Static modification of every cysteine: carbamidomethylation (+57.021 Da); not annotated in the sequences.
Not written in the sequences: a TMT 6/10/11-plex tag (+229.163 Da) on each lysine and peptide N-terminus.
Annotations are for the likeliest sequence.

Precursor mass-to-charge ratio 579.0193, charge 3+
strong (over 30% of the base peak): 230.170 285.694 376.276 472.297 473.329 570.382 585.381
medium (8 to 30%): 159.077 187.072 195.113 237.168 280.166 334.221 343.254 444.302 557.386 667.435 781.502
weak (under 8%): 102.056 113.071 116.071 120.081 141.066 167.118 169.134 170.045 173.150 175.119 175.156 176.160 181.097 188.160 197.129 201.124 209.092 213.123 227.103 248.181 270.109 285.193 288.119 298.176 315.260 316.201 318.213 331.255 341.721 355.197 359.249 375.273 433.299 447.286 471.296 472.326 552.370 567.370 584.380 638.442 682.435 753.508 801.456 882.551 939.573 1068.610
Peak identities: 473.33: y2, 285.69: y3^2+, 585.38: b3, 472.30: b2, 376.28: y1, 570.38: y3, 230.17: tag ion, 334.22: y4^2+, 237.17: y2^2+, 667.44: y4, 343.25: b1, 159.08: internal TG, 280.17: internal PVT-H2O, 557.39: a3, 195.11: internal PP, 781.50: b5, 444.30: a2, 187.07: internal GE, 167.12: internal PP-CO, 102.06: Imm-E, 169.13: internal PV-CO, 682.44: b4, 315.26: a1, 288.12: internal TGE, 298.18: internal PVT, 197.13: internal PV, 227.10: internal EP, 552.37: y3-H2O, 209.09: internal EP-H2O, 753.51: a5, 141.07: internal TG-H2O, 567.37: b3-H2O, 939.57: b7, 201.12: internal VT, 359.25: y1-NH3, 270.11: internal TGE-H2O, 1068.61: b8, 355.20: internal PVTG, 882.55: b6
Plausible peptides:
1) LEIPVTGEPPPK (confidence 0.99)
Mods: only the fixed ones
Formula: C75[13C]8H137N15[15N]2O22
Calculated mass: 1734.0333 Da
Precursor error: +1.6 ppm
Bond coverage: 11 of 11
Taxon: Mus musculus
Measured neutral mass: 1734.036 Da

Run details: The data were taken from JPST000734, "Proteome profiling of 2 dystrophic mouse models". Species: Mus musculus. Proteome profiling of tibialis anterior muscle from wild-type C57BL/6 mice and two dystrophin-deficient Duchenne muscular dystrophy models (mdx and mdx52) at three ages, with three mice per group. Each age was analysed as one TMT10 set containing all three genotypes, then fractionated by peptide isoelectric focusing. The sample: strain: C57BL/6 background; material: tibialis anterior muscle; health: mixed: healthy and Duchenne muscular dystrophy models; time: 16 weeks of age; multiplexed genotypes: wild type, mdx, mdx52 (3 mice each); fraction: IEF fraction 48. Digestion: trypsin. MS/MS on Q Exactive, fragmentation by HCD.